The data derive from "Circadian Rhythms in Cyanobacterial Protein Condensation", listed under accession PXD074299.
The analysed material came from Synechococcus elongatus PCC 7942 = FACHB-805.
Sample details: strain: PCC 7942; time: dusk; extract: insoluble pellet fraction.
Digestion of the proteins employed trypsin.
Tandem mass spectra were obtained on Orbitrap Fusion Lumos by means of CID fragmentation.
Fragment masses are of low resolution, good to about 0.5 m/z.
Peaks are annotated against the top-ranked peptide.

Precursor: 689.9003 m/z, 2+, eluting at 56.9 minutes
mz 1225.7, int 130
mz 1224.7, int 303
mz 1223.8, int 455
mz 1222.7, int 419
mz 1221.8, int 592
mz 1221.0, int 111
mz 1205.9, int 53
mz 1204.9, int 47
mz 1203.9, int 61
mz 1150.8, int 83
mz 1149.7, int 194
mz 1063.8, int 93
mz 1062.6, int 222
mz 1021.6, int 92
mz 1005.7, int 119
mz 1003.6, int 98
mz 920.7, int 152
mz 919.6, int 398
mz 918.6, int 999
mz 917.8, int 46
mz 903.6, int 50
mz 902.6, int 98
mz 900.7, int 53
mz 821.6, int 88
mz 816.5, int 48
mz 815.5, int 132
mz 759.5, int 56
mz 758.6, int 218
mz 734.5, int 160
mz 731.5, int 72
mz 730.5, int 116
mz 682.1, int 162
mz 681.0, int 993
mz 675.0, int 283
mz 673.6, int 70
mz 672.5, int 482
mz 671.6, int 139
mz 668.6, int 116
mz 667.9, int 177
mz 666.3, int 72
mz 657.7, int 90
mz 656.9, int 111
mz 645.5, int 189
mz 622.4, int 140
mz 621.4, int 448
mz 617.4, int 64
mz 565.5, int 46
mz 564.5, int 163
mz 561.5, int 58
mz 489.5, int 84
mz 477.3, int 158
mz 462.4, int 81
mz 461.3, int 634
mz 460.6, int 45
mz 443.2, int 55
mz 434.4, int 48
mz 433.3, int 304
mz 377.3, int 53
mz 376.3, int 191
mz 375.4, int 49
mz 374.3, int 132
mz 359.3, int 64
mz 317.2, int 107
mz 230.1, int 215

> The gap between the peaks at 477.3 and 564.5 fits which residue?
That is a gap of 87.2, so it matches serine (S) (residue mass 87.0).

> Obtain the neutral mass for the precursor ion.
The expression (m/z − 1.00728) × 2 evaluates to 1377.786 Da.

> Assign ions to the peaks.
  918.6 y7
  681.0 precursor-H2O^2
  461.3 b3
  621.4 y4
  919.6 y7 M+1
  433.3 a3
  1062.6 y9
  758.6 b6
  376.3 y1
  645.5 b5
  564.5 y3
  734.5 y5
  477.3 y2
  622.4 y4 M+1
  815.5 b7
  374.3 b2
  1005.7 y8
  730.5 a6
  317.2 b1
  902.6 b8
  1003.6 b9
  1063.8 y9 M+1
  821.6 y6
  462.4 b3 M+1
  617.4 a5
  359.3 y1-NH3
  759.5 b6 M+1
  443.2 b3-H2O
  377.3 y1 M+1
  900.7 y7-H2O
  903.6 b8 M+1
  816.5 b7 M+1
  565.5 y3 M+1

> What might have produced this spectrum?
(+229.16)-SGSPSLGSTK(+229.16), probability 99%

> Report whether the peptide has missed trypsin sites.
No missed cleavages.

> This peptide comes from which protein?
Antitoxin SocA-like Panacea domain-containing protein (Synpcc7942_0762, Q31Q75), residues 21 to 30.

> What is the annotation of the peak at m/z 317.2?
That's b1 at m/z 317.2, in other words the first residue (S), charge 1+.